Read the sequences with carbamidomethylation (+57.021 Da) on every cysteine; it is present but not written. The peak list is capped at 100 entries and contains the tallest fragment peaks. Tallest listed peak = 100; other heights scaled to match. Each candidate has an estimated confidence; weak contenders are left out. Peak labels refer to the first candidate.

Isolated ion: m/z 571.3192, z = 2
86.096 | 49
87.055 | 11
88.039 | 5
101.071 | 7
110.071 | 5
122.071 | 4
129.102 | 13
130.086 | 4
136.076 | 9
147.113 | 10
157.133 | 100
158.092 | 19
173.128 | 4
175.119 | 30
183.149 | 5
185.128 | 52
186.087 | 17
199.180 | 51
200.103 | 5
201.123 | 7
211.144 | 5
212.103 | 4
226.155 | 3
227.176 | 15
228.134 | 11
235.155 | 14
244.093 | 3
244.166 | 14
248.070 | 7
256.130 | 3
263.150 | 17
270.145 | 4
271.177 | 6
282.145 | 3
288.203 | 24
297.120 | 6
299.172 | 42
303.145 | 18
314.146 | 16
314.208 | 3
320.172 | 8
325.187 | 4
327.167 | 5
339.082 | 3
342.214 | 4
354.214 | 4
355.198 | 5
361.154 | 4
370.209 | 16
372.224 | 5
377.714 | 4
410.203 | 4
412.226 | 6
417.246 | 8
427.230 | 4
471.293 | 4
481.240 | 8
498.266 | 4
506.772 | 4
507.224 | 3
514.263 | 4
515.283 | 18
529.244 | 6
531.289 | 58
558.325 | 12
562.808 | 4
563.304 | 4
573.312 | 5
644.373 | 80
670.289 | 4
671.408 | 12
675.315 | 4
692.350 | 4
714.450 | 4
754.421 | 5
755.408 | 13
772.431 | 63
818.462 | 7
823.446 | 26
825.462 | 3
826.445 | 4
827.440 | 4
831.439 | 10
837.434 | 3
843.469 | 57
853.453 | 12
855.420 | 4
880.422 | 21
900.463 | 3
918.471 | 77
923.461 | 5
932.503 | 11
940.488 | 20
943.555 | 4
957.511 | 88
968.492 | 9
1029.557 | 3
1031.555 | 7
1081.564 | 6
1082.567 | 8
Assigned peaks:
a2	157.133
y8	957.511
y5	644.373
y6	772.431
y4	531.289
y7	843.469
b2	185.128
imm(L/I)	86.096
b3	299.172
y1	175.119
y2	288.203
y8-17	940.488
y1-17	158.092
int. NA	186.087
b4	370.209
int. NAQ	314.146
y6-17	755.408
int. LN	228.134
imm(N)	87.055
y3	417.246
b5-17	481.240
imm(Q)	101.071
a3	271.177
int. AQ	200.103
y6-18	754.421
int. LNAQ	427.230
y4-17	514.263
b5	498.266
y6-18^2	377.714
prec-17^2	562.808
a4	342.214
y7-17	826.445
int. NE	244.093
y7-18	825.462
b3-17	282.145
Putative peptide: ALNAQINELR - confident, 99%
Modified residues: none
Molecular formula: C48H84N16O16
Theoretical neutral mass: 1140.6251 Da
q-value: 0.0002
Precursor neutral mass: 1140.624 Da
Cleavage: one end was not made by the enzyme
Residues whose order the peaks leave open: A1-L2

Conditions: Origin (species): Prevotella intermedia ATCC 25611 = DSM 20706. Protease for the digest: trypsin. Instrument of acquisition: Orbitrap Fusion Lumos.